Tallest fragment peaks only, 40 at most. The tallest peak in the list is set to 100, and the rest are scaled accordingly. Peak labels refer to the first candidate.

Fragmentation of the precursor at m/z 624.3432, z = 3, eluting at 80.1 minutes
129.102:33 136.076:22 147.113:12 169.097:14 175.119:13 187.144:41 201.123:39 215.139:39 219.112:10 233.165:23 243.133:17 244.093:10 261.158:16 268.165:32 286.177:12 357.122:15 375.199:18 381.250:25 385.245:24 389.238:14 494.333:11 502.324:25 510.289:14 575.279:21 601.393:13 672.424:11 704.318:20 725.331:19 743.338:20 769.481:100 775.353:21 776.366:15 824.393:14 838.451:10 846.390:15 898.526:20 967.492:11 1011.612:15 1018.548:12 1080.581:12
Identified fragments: y1 147.113, y3 389.238, y4 502.324, y5 601.393, y6 672.424, y7 769.481, y7++ 385.245, y8 898.526, y9 1011.612, b2 244.093, y1-H2O 129.102, b3-H2O 357.122, b7-H2O 743.338, internal-PAV 268.165, internal-ATL 286.177, internal-PAVI 381.250, internal-PAVII 494.333
Candidates, best first:
1) ENMATLTVLEPAVIIEK (0.99)
PTMs: none
Formula: C83H143N19O27S
Monoisotopic mass: 1870.0122 Da
Mass error: -2.3 ppm
Share of listed intensity explained: 47%
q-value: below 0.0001
Neutral mass: 1870.008 Da
Residues whose order the peaks leave open: E1-N2, M3-V8, I15-E16

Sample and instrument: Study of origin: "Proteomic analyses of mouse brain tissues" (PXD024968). Source organism: Mus musculus. Tissue proteins run briefly into an SDS-PAGE gel, single band excised, trypsin digested; label-free shotgun LC-MS/MS on a Q Exactive HF; Mascot search against mouse SwissProt. Protease for the digest: trypsin. Acquisition details: instrument Q Exactive HF, fragmentation HCD.